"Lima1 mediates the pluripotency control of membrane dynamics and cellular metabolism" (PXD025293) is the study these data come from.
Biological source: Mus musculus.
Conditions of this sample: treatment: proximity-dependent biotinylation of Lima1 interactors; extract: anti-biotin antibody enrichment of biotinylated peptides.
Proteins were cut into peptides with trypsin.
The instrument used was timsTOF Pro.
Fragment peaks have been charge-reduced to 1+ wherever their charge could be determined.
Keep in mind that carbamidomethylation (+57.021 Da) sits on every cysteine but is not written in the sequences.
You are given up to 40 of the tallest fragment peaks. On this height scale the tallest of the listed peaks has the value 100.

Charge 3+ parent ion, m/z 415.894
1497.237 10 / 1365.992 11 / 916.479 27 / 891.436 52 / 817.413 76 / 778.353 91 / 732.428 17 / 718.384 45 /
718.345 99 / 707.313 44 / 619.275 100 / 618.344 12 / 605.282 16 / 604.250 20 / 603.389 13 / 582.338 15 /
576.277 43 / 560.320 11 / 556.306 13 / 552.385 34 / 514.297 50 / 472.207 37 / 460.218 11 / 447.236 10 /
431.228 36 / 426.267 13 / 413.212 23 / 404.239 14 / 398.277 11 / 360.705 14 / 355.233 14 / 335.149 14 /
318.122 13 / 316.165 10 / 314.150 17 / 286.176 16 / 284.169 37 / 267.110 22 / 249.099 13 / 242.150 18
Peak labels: 778.353 (y6) | 891.436 (y7) | 707.313 (y5) | 576.277 (y4) | 284.169 (y2) | 413.212 (y3) | 242.150 (b3) | 355.233 (b4) | 316.165 (internal IAM)
Candidate: LGALIAMYEHK
Reliability: 0.99
Modified residues: none | Formula: C57H92N14O15S | Monoisotopic mass: 1244.6587 Da | Share of listed intensity explained: 29% | Backbone bonds with an ion: 7 of 10 | Protein: Glucose-6-phosphate isomerase (Gpi, P06745) | Organism: Mus musculus | Precursor neutral mass: 1244.660 Da | Peptide ends: one end was not made by the enzyme | Residues whose order the peaks leave open: L1-A3, H10-K11